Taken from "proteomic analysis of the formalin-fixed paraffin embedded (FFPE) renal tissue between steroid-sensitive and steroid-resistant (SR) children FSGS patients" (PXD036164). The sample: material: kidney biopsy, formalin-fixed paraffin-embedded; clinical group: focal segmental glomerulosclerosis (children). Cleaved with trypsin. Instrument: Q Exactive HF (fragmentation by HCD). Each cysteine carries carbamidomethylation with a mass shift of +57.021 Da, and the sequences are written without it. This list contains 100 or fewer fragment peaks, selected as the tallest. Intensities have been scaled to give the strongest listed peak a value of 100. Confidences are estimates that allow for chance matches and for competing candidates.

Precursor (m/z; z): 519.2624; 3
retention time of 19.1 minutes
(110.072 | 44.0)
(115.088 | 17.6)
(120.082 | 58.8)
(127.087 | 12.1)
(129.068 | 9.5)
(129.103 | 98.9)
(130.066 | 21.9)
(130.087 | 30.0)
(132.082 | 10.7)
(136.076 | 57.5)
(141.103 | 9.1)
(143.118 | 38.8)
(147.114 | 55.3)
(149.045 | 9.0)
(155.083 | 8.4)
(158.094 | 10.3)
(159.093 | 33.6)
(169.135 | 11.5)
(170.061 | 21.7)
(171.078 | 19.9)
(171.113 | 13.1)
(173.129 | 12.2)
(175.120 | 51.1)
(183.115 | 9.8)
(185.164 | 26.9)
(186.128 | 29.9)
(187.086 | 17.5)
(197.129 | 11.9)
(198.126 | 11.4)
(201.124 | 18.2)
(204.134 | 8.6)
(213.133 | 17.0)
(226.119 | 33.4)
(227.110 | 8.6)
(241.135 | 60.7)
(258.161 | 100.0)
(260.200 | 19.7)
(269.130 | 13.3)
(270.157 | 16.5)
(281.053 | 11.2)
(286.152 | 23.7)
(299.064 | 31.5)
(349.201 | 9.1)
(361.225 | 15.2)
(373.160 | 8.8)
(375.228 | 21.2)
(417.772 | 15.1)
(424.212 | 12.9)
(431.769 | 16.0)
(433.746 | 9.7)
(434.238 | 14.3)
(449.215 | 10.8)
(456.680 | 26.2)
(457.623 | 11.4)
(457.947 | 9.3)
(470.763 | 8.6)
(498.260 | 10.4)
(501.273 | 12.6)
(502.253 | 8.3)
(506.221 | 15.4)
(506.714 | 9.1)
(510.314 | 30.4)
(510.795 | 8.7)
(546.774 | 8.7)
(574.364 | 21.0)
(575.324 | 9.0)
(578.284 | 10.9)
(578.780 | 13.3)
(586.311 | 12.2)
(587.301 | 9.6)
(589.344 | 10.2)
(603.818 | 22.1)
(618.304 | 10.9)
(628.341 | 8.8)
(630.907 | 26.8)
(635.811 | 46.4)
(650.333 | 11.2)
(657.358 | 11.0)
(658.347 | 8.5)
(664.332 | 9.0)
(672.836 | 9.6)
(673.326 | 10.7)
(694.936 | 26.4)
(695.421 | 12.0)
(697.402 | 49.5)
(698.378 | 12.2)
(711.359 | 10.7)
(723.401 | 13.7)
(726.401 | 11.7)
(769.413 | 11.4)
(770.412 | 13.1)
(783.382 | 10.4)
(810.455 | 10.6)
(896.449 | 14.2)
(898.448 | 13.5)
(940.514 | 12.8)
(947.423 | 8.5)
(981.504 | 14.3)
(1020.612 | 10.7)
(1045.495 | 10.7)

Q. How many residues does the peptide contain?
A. Its length is 13 residues.

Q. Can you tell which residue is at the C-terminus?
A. It is lysine (K).

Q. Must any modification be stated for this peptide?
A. Yes, as follows: oxidation on M5.

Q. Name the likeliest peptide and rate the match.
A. WVPQM[+15.9949]GDHTEVLK
Match probability: 0.99

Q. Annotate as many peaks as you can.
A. 258.161 is a2, 129.103 is y1-H2O, 147.114 is y1, 635.811 is y11^2, 110.072 is immonium H, 159.093 is immonium W, 130.087 is y1-NH3, 286.152 is b2, 260.200 is y2, 898.448 is y8, 578.780 is y10-NH3^2, 726.401 is y6, 578.284 is y10-H2O^2, 1045.495 is y9

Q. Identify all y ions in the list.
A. y1, y2, y6, y8, y9 and y11.